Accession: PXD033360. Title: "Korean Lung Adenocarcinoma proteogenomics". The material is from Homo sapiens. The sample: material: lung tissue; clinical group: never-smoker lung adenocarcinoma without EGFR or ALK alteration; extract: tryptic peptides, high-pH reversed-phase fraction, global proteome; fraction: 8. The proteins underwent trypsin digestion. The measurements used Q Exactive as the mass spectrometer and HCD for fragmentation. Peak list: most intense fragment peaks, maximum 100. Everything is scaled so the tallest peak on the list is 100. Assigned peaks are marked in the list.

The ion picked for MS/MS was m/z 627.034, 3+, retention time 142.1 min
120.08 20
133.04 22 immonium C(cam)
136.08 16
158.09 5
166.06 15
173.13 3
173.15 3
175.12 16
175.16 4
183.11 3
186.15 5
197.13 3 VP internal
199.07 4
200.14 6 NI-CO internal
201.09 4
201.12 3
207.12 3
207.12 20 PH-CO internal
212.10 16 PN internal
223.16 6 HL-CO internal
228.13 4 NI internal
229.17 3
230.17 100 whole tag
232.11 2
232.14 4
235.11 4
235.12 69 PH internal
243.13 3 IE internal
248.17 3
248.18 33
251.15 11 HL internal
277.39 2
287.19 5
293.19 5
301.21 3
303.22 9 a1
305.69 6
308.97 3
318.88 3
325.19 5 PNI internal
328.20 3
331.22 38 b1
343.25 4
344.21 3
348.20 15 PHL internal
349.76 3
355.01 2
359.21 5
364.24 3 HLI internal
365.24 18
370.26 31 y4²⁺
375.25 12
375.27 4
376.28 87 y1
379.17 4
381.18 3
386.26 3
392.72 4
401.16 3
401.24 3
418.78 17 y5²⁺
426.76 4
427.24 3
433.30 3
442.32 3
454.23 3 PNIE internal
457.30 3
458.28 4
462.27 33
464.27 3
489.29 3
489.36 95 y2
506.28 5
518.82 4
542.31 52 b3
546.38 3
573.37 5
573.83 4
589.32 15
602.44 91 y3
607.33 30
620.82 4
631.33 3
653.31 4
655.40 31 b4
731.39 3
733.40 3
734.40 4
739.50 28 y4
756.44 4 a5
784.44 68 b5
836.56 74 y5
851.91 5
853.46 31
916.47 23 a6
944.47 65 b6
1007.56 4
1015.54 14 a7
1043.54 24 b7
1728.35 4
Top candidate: [TMT6plex]-TPNIEC[Carbamidomethyl]VPHLIK[TMT6plex] [0.99]
Modified residues: a TMT 6/10/11-plex tag on the N-terminus, carbamidomethylation on C6 and a TMT 6/10/11-plex tag on K12; Formula: C79[13C]8H145N19[15N]2O22S; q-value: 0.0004; Source protein: Probable cation-transporting ATPase 13A4 (ATP13A4, Q4VNC1); Observed mass: 1878.080 Da